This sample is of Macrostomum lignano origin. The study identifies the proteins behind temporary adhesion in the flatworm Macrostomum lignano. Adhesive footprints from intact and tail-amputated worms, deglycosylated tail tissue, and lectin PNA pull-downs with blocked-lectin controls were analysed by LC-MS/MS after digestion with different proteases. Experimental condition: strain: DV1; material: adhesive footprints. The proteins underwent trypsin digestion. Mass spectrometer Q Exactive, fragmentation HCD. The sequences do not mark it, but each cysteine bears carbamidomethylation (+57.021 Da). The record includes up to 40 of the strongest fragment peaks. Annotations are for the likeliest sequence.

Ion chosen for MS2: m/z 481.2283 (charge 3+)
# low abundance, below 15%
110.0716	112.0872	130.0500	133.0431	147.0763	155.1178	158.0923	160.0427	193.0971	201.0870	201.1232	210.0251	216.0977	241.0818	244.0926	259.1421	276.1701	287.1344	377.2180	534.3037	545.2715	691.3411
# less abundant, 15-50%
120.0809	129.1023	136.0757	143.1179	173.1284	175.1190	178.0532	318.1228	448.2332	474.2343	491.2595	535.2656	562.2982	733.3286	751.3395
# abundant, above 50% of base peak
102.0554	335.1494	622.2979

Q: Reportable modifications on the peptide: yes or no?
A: None to report.

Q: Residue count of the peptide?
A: The peptide has 12 residues.

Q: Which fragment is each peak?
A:
y1+ +R 175.1190
y2+ +C 335.1494
y3+ +I 448.2332
y4+ +S 535.2656
y5+ +S 622.2979
y6+ +E 751.3395
b2+ +KF 276.1701
b3+ +T 377.2180
b4+ +N 491.2595
b5+ +A 562.2982
b6+ +E 691.3411
y1-NH3+ 158.0923
y2-NH3+ 318.1228
y6-H2O+ 733.3286
b2-NH3+ 259.1421
b4-NH3+ 474.2343
b5-NH3+ 545.2715
a5+ 534.3037
internal SI-CO 173.1284
internal AE 201.0870
internal SI 201.1232
internal TN 216.0977
internal TNA 287.1344
imm. E 102.0554
imm. R-NH3 112.0872
imm. F 120.0809
imm. C(cam) 133.0431

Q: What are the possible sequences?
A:
- KFTNAEESSICR [0.99]

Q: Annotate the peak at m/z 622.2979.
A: Peak at m/z 622.2979, assigned y5+: the last 5 residues (SSICR), charge 1+.

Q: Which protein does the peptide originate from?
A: VWFD domain-containing protein (A0A1I8H5S9), residues 2191 to 2202 (other genes whose proteins hold it: 3).

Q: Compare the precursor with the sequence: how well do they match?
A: Computed m/z 481.2295, giving -2.5 ppm error.

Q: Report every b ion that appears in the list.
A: b2, b3, b4, b5 and b6.